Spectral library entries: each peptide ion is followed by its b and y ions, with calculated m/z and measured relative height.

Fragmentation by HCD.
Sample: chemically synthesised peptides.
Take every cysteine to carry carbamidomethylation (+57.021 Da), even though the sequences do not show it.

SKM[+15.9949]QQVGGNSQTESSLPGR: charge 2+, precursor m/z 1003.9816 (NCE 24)
216.134 8 b2
329.193 100 y3
363.170 8 b3
442.277 11 y4
491.228 10 b4
529.309 8 y5
616.341 23 y6
619.287 12 b5
718.355 39 b6
745.384 9 y7
775.377 10 b7
846.432 13 y8
896.418 24 y17(2+)
946.441 6 b9
960.466 7 y18(2+)
1061.522 11 y10
1161.532 10 b11
1232.587 13 y12
1262.579 7 b12
1289.608 65 y13
1388.676 26 y14
1391.622 14 b13
1516.735 9 y15
1644.794 12 y16
1678.770 39 b16

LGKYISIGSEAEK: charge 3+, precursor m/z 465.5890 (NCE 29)
147.113 7 y1
171.113 4 b2
238.621 1 y4(2+)
276.155 6 y2
282.137 5 y5(2+)
288.181 1 b5(2+)
299.208 3 b3
310.648 4 y6(2+)
331.697 6 b6(2+)
347.193 15 y3
367.190 5 y7(2+)
388.239 1 b7(2+)
410.706 1 y8(2+)
416.750 1 b8(2+)
460.266 1 b9(2+)
462.271 9 b4
476.235 9 y4
524.787 1 b10(2+)
548.780 1 y10(2+)
563.267 14 y5
575.355 7 b5
612.827 2 y11(2+)
620.289 100 y6
641.338 12 y12(2+)
662.387 31 b6
733.373 11 y7
775.471 1 b7
820.405 8 y8
832.493 1 b8
919.525 1 b9
933.489 2 y9
1096.552 2 y10

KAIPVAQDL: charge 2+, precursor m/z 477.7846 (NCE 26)
132.102 54 y1
200.139 7 b2
247.129 54 y2
290.694 10 b6(2+)
313.223 100 b3
375.187 8 y3
410.276 6 b4
412.237 17 b8(2+)
446.225 16 y4
509.345 59 b5
580.382 38 b6
642.346 94 y6
708.440 57 b7
823.467 62 b8

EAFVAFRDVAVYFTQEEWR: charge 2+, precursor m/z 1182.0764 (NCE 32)
175.119 41 y1
201.087 8 b2
348.155 25 b3
361.198 100 y2
447.224 10 b4
490.241 32 y3
518.261 9 b5
518.267 9 b9(2+)
619.283 7 y4
747.342 7 y5
821.430 19 b7
848.390 9 y6
849.915 8 y13(2+)
923.450 4 y14(2+)
936.457 38 b8
937.460 14 b16(2+)
958.968 3 y15(2+)
995.458 17 y7
1008.502 8 y16(2+)
1082.036 3 y17(2+)
1106.563 11 b10
1117.555 53 y18(2+)
1158.521 33 y8
1205.631 29 b11
1257.590 15 y9
1328.627 19 y10
1368.695 13 b12
1427.695 26 y11
1515.763 9 b13
1542.722 15 y12

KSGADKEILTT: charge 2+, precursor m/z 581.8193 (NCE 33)
120.066 41 y1
216.134 16 b2
221.113 100 y2
230.114 2 b5(2+)
273.156 3 b3
334.197 5 y3
344.193 6 b4
358.682 7 b7(2+)
415.224 42 b8(2+)
459.220 30 b5
471.766 34 b9(2+)
522.290 33 b10(2+)
587.315 16 b6
704.419 4 y6
716.357 23 b7
819.446 3 y7
829.441 45 b8
942.525 47 b9
947.504 6 y9
1034.536 17 y10
1043.573 4 b10

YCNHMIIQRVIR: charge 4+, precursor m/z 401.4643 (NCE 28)
175.119 6 y1
272.190 1 y4(2+)
288.105 3 b4(2+)
288.203 1 y2
324.101 3 b2
336.219 4 y5(2+)
343.551 1 y8(3+)
353.625 1 b5(2+)
387.271 2 y3
389.238 20 y9(3+)
392.761 23 y6(2+)
427.252 20 y10(3+)
438.144 1 b3
449.303 44 y7(2+)
480.596 100 y11(3+)
514.823 48 y8(2+)
575.203 5 b4
583.353 24 y9(2+)
640.374 4 y10(2+)
671.431 1 y5
706.244 1 b5
784.515 1 y6
819.328 1 b6
897.599 1 y7

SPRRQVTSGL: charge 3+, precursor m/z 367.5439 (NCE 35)
132.102 100 y1
185.092 4 b2
189.123 26 y2
249.151 34 b4(2+)
313.180 38 b5(2+)
341.193 7 b3
362.714 16 b6(2+)
413.238 28 b7(2+)
456.754 86 b8(2+)
485.265 58 b9(2+)
497.294 10 b4

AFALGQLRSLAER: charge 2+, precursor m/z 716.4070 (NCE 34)
175.119 100 y1
219.113 79 b2
290.150 89 b3
304.162 6 y2
366.212 1 y6(2+)
375.199 7 y3
403.234 5 b4
422.754 4 y7(2+)
460.255 3 b5
486.783 2 y8(2+)
488.283 7 y4
515.294 8 y9(2+)
564.830 1 b11(2+)
571.836 8 y10(2+)
575.315 22 y5
588.314 3 b6
607.354 12 y11(2+)
680.888 6 y12(2+)
701.398 7 b7
731.416 2 y6
844.500 1 y7
857.499 6 b8
944.531 2 b9
1057.615 5 b10
1128.652 6 b11
1142.664 1 y10
1213.701 2 y11
1257.695 31 b12

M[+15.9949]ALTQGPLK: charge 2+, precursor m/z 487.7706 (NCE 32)
147.113 20 y1
219.080 40 b2
260.197 3 y2
322.192 1 y6(2+)
332.164 28 b3
357.250 17 y3
378.734 3 y7(2+)
414.271 46 y4
433.212 1 b4
542.330 16 y5
618.292 2 b6
643.377 100 y6
756.461 79 y7
827.499 30 y8